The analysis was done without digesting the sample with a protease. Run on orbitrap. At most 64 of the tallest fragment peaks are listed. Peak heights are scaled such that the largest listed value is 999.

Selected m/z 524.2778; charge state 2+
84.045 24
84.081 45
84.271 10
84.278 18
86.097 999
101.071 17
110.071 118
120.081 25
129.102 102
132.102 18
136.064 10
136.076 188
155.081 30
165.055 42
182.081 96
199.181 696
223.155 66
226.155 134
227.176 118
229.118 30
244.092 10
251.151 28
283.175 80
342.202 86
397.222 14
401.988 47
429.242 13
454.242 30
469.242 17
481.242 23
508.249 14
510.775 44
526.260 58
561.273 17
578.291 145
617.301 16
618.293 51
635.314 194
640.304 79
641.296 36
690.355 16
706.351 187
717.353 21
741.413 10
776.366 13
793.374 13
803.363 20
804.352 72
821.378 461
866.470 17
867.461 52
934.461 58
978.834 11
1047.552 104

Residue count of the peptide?
The peptide has 10 residues.

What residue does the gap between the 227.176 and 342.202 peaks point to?
The residue matching the gap of 115.026 is aspartate (D), residue mass 115.027.

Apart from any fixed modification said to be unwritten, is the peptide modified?
The answer is no.

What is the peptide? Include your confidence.
IIDAGPKGNY, probability 99%

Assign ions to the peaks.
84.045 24 unassigned
84.081 45 imm K-17
84.271 10 unassigned
84.278 18 unassigned
86.097 999 imm L/I
101.071 17 unassigned
110.071 118 unassigned
120.081 25 unassigned
129.102 102 unassigned
132.102 18 unassigned
136.064 10 unassigned
136.076 188 imm Y
155.081 30 int GP
165.055 42 unassigned
182.081 96 y1
199.181 696 a2
223.155 66 unassigned
226.155 134 int PK
227.176 118 b2
229.118 30 int ID
244.092 10 int DAG
251.151 28 unassigned
283.175 80 int GPK
342.202 86 b3
397.222 14 int PKGN
401.988 47 unassigned
429.242 13 unassigned
454.242 30 unassigned
469.242 17 unassigned
481.242 23 y4
508.249 14 unassigned
510.775 44 unassigned
526.260 58 unassigned
561.273 17 unassigned
578.291 145 y5
617.301 16 unassigned
618.293 51 y6-17
635.314 194 y6
640.304 79 unassigned
641.296 36 unassigned
690.355 16 unassigned
706.351 187 y7
717.353 21 unassigned
741.413 10 unassigned
776.366 13 unassigned
793.374 13 unassigned
803.363 20 y8-18
804.352 72 y8-17
821.378 461 y8
866.470 17 b9
867.461 52 unassigned
934.461 58 y9
978.834 11 unassigned
1047.552 104 prec

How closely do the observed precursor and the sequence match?
The calculated value is m/z 524.2771, and the resulting error is +1.3 ppm.

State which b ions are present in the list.
b2, b3 and b9.

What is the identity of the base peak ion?
At m/z 86.097 the ion is imm L/I, which denotes the immonium ion of leucine or isoleucine.